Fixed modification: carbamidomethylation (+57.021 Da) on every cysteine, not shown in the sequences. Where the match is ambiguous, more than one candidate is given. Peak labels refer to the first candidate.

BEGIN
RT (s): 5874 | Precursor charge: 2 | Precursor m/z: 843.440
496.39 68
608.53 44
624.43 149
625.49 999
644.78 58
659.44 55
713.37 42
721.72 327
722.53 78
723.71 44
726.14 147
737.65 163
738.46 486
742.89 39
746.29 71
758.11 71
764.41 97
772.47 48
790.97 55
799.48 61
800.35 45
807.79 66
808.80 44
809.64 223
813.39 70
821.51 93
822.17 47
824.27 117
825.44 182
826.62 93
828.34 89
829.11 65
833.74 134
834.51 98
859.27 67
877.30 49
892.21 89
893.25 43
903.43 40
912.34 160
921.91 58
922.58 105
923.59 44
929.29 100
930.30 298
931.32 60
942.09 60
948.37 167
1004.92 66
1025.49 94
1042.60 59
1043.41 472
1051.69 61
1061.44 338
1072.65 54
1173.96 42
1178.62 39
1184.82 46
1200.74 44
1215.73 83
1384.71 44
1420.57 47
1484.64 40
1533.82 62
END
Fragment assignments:
* 625.49 = y5
* 738.46 = y6
* 746.29 = b7-H2O
* 764.41 = b7
* 809.64 = y7
* 859.27 = b8-H2O
* 877.30 = b8
* 922.58 = y8
* 923.59 = y8 iso1
* 930.30 = b9-H2O
* 931.32 = b9-H2O iso1
* 948.37 = b9
* 1043.41 = b10-H2O
* 1051.69 = y9
* 1061.44 = b10
* 1384.71 = y12
* 1420.57 = b13
* 1533.82 = b14
Top hit: TSISDMELALPDFLK[+6.0201] (almost certain)
PTMs: a heavy SILAC label on K15 | Molecular formula: C69[13C]6H122N16O25S | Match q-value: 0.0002 | Protein's organism: Mus musculus | Observed mass: 1684.865 Da | Order not shown by the fragments: T1-I3, S4-M6, P11-F13

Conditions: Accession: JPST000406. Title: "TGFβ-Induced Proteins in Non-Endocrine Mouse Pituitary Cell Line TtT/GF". This one is from Mus musculus. Experimental condition: strain: TtT/GF; material: cultured cells; silac mix: vehicle (light) and TGFβ (heavy); fraction: fraction 2. Protein digestion was performed with trypsin. Mass spectrometer used: LTQ Orbitrap. Fragment tolerance: 0.5 m/z.